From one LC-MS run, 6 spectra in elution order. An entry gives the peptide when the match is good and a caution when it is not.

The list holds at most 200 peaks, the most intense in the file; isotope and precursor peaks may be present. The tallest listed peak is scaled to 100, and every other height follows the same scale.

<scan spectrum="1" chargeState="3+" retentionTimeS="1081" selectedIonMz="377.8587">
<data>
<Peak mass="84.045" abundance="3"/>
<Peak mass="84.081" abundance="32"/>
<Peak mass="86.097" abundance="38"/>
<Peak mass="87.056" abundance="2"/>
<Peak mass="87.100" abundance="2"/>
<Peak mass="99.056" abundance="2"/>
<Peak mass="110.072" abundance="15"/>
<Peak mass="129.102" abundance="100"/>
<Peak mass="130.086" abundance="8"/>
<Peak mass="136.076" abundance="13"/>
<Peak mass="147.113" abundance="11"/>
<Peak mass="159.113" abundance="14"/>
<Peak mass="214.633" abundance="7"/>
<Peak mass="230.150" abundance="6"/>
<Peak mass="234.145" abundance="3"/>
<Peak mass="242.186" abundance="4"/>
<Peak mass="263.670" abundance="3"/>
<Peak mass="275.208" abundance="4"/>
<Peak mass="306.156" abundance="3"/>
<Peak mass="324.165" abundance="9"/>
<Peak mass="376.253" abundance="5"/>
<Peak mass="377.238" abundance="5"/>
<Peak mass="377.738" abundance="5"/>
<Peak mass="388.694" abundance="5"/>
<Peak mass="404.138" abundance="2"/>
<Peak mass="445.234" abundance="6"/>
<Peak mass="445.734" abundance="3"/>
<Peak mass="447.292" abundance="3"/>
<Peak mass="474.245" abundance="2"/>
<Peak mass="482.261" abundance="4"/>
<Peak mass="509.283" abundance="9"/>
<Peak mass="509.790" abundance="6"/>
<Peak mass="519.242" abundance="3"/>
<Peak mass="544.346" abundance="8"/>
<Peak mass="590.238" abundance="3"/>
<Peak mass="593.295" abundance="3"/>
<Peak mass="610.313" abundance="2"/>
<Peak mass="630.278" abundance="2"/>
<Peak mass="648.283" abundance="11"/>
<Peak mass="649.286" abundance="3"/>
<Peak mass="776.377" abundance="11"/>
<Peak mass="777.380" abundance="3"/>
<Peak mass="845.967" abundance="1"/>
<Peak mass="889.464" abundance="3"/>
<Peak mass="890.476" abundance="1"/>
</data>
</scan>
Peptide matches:
* GNALEEKENK, probability 0.75
Observed mass: 1130.554 Da
Peak labels:
- y1 +K, 147.113
- y6, 776.377
- y6++, 388.694
- y7 +L, 889.464
- y7++, 445.234
- y1-H2O, 129.102
- y1-NH3, 130.086
- imm. E-H2O, 84.045
- imm. K-NH3, 84.081
- imm. L/I, 86.097
- imm. N, 87.056
- imm. L/I iso1, 87.100
- y7++ iso1, 445.734
- y6 iso1, 777.380
Likely interfering peptide: SVHYCPATKK [z=3] - y2 275.208, b3 324.165, y3 376.253, y4 447.292, y5 544.346, b5 590.238

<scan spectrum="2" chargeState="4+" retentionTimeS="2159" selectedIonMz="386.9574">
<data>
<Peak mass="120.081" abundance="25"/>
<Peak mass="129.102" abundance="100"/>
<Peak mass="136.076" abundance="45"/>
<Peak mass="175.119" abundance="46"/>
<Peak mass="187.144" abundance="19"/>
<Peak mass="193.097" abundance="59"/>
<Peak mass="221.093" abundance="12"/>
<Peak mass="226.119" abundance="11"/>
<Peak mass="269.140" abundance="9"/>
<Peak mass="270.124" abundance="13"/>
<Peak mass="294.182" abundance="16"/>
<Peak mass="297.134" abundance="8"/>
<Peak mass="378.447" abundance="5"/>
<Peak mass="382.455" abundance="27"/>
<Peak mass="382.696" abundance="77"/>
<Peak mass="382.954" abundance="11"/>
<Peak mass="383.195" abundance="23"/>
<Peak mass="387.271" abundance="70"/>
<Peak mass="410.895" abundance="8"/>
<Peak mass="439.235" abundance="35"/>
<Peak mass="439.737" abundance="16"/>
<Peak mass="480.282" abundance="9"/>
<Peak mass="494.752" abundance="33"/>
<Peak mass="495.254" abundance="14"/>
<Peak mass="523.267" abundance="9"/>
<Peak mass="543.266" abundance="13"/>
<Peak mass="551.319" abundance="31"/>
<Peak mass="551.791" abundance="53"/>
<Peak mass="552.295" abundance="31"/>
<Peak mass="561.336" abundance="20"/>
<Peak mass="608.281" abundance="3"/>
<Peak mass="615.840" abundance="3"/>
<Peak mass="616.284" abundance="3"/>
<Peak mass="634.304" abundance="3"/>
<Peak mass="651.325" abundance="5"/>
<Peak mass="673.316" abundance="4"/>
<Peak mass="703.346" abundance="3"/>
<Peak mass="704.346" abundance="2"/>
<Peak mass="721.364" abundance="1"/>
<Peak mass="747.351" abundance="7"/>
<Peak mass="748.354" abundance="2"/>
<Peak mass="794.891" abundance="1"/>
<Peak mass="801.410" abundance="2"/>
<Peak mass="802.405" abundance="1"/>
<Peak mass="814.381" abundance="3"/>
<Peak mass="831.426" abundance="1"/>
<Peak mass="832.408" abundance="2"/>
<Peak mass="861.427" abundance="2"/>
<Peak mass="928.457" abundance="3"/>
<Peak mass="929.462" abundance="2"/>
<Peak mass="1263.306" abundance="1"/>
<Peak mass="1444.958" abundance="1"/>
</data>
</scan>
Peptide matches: unassigned
Observed mass: 1543.800 Da

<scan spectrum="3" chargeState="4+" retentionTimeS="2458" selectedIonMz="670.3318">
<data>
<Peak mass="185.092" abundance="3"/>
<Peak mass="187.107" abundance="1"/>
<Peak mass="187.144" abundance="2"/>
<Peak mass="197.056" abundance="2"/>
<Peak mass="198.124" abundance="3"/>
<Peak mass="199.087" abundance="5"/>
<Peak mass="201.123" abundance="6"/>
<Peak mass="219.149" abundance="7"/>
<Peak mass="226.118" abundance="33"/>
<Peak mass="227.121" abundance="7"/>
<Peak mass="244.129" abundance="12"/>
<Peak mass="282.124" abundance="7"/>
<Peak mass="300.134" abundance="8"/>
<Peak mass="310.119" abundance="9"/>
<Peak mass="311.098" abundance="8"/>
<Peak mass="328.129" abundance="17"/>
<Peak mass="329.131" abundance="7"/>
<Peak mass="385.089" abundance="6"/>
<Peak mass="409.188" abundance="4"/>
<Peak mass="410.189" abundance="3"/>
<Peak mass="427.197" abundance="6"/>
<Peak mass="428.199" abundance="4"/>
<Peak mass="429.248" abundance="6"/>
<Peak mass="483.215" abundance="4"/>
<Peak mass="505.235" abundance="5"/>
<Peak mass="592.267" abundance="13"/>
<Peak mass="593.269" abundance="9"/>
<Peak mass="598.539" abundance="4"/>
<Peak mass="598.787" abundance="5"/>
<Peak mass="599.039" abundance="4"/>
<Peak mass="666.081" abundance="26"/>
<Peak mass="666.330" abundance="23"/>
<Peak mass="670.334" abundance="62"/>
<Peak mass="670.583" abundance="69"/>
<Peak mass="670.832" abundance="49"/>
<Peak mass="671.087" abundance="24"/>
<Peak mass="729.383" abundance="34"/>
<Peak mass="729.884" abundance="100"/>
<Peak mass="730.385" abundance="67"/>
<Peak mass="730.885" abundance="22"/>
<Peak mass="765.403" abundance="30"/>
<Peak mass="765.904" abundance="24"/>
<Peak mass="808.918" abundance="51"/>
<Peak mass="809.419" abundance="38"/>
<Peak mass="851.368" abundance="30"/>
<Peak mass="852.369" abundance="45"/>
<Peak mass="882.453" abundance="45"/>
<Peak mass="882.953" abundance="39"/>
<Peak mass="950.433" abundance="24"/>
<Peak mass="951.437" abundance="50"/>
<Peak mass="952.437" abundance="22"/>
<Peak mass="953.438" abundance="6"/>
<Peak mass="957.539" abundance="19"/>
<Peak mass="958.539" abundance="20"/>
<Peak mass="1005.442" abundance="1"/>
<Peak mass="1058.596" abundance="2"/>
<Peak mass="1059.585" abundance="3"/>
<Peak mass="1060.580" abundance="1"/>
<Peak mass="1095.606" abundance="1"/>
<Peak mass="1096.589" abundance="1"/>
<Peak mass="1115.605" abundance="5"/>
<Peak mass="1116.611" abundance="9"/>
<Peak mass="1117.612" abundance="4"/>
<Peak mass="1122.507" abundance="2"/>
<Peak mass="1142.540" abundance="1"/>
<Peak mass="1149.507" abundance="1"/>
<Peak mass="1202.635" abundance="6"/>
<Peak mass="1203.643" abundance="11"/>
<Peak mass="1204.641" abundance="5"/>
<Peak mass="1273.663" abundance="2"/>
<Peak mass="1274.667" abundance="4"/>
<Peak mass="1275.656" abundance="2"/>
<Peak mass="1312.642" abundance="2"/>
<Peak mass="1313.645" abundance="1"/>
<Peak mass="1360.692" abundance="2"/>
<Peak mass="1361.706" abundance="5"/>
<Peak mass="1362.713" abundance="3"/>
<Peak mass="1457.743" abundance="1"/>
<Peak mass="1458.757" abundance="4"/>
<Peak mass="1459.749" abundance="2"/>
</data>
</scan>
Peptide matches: no confident match
Observed mass: 2677.298 Da

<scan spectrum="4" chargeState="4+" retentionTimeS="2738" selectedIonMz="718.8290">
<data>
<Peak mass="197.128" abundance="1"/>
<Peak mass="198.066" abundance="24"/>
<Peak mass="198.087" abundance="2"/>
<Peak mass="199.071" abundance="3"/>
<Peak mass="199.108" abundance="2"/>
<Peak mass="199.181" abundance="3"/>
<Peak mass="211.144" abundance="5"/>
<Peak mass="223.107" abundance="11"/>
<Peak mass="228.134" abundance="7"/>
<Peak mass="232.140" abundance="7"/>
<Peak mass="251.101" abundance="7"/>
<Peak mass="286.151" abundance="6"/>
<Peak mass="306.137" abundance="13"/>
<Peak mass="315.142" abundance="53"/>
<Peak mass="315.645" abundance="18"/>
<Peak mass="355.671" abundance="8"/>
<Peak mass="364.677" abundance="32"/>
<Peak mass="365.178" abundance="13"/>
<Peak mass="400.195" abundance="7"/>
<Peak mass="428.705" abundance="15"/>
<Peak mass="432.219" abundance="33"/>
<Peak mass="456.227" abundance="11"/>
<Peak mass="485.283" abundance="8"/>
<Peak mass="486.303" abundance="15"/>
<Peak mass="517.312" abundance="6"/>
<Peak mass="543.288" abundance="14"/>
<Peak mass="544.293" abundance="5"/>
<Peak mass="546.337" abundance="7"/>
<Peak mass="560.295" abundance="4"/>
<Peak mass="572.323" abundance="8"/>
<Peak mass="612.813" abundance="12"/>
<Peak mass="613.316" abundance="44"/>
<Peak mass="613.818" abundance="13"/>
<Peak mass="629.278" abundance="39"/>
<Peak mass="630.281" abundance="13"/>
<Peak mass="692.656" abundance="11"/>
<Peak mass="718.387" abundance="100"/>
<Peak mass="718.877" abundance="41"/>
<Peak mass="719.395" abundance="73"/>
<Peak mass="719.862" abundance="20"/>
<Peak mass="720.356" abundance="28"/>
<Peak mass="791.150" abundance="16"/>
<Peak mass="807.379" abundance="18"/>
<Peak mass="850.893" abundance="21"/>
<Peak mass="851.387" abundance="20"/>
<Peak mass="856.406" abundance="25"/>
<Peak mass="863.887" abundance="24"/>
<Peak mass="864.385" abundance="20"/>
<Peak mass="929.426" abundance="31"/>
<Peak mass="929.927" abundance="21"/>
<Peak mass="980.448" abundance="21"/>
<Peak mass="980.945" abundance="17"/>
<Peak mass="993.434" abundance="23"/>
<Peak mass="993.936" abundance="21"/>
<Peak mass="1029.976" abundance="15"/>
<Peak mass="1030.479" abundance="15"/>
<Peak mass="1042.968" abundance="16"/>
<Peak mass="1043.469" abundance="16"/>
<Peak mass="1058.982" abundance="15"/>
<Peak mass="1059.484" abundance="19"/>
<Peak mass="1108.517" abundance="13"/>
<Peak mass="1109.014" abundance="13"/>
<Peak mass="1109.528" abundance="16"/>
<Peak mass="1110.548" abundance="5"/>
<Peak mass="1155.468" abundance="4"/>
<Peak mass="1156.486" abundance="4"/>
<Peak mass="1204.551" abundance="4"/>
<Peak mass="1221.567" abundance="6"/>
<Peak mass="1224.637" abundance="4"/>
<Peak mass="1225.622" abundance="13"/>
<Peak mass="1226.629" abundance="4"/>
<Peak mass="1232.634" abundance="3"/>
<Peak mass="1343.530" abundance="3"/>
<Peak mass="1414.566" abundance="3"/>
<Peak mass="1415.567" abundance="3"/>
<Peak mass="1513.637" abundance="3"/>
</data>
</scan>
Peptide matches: no peptide assigned
Observed mass: 2871.287 Da

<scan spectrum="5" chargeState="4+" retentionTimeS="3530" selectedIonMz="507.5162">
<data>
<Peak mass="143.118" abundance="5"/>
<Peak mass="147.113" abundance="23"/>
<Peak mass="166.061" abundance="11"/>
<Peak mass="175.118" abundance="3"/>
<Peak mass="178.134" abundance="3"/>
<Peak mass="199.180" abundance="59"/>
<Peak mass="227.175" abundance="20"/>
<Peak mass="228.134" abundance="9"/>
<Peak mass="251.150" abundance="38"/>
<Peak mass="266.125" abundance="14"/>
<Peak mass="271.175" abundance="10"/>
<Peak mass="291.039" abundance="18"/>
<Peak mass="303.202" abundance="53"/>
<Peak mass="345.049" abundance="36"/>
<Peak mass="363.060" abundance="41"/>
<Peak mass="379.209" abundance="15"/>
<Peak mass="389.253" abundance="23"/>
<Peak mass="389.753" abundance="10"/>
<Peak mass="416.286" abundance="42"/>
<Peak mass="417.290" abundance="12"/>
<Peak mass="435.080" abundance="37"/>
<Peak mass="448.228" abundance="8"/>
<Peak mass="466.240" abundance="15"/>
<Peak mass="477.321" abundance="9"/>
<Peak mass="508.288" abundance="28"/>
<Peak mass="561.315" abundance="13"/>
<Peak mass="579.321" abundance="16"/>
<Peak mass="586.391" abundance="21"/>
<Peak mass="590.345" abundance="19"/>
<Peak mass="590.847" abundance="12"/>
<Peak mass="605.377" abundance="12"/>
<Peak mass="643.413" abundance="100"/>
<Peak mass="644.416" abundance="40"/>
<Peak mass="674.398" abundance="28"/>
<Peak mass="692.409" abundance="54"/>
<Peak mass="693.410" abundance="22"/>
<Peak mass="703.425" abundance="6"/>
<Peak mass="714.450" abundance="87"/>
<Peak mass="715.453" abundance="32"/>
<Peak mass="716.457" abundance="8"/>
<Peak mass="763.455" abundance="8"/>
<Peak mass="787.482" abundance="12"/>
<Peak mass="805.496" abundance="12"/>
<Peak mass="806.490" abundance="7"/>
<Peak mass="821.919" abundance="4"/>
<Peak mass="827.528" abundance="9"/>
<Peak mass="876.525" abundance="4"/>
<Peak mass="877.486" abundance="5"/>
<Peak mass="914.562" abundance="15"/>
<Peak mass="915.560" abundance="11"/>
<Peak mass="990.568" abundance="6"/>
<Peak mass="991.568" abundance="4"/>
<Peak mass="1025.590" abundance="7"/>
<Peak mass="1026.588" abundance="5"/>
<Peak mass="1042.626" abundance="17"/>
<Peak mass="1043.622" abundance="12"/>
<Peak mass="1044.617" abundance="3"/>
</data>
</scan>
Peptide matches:
* NLTHIDDRNLRPYQSGK, probability 0.55
Observed mass: 2026.036 Da
Peak labels:
- y1 +K, 147.113
- b2 +NL, 228.134
- b4 +TH, 466.240
- b5 +I, 579.321
- b4-H2O, 448.228
- b5-H2O, 561.315
Likely interfering peptide: LLIHQSLAGGIIGVK [z=3] - b2 227.175, y3 303.202, y4 416.286, b4 477.321, y6 586.391, b5 605.377, y7 643.413, b6 692.409, y8 714.450, b7 805.496, b8 876.525, y10 914.562, b10 990.568, y11 1042.626

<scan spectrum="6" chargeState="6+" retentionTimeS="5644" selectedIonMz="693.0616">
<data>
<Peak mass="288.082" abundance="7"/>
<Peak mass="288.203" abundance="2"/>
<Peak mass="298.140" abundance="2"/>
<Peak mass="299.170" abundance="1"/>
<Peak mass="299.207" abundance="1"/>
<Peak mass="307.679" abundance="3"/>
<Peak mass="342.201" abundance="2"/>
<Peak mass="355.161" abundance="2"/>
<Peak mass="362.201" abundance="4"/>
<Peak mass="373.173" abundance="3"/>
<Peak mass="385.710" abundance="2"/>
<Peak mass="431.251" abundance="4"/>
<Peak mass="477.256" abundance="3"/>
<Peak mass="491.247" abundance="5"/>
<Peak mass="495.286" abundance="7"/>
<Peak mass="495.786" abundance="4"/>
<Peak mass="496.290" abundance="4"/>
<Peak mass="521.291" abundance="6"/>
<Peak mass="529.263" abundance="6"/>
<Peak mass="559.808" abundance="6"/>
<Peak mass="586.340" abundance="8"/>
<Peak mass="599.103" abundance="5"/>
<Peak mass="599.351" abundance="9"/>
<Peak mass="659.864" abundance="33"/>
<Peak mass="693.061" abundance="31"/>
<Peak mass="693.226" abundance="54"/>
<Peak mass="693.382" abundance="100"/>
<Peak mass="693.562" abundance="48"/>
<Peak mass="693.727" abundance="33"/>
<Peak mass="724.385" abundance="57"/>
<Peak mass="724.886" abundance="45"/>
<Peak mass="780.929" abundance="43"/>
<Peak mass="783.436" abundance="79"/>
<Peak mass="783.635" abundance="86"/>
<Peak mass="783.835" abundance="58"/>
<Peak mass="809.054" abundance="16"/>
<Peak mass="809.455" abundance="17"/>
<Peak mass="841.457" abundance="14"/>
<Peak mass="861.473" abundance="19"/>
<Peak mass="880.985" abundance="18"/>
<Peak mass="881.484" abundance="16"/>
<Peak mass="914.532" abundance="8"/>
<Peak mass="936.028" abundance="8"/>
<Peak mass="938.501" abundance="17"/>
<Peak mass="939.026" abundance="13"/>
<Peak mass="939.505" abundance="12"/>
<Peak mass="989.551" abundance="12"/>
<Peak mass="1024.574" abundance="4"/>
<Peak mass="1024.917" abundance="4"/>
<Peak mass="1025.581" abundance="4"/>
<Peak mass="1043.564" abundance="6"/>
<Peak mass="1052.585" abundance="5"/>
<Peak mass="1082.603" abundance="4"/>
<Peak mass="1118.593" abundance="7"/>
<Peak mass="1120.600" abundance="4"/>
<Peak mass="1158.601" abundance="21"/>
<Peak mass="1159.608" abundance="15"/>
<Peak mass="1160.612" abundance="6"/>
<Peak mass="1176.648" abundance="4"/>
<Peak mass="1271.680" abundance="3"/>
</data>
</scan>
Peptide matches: not identified
Observed mass: 4152.326 Da

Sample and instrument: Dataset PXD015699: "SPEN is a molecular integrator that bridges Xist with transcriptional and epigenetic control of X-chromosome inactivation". The sample comes from Mus musculus. Recorded for this sample: material: nuclear extract; extract: GFP-trap immunoprecipitate. Enzymatic digestion was performed using trypsin. The measurements used Q Exactive HF-X as the mass spectrometer and HCD for fragmentation.